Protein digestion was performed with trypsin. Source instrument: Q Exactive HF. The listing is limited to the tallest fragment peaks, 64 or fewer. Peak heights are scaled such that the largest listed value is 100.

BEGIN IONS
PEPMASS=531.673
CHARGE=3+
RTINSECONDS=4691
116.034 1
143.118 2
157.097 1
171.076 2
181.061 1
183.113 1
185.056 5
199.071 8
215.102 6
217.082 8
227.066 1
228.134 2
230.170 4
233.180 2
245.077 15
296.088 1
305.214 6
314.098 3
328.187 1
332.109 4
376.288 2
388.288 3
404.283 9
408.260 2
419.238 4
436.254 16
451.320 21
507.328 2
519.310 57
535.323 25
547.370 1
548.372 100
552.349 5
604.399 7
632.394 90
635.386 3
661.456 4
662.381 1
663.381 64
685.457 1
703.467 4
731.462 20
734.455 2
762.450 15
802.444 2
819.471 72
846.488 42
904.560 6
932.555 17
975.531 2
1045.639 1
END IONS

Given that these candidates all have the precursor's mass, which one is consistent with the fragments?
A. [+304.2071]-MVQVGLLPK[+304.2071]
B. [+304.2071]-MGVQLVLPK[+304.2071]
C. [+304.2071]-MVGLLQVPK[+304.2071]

Selected: A, [+304.2071]-MVQVGLLPK[+304.2071]. b and y ions that find a matching peak: 10 for A, 6 for B and 5 for C.

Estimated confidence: very high
Assignments:
- 157.097: int. VG
- 228.134: int. VQ
- 305.214: intact tag
- 408.260: a1
- 436.254: b1
- 451.320: y1
- 507.328: a2
- 535.323: b2
- 548.372: y2
- 635.386: a3
- 661.456: y3
- 663.381: b3
- 734.455: a4
- 762.450: b4
- 802.444: b5-17
- 819.471: b5
- 904.560: a6
- 932.555: b6
- 1045.639: b7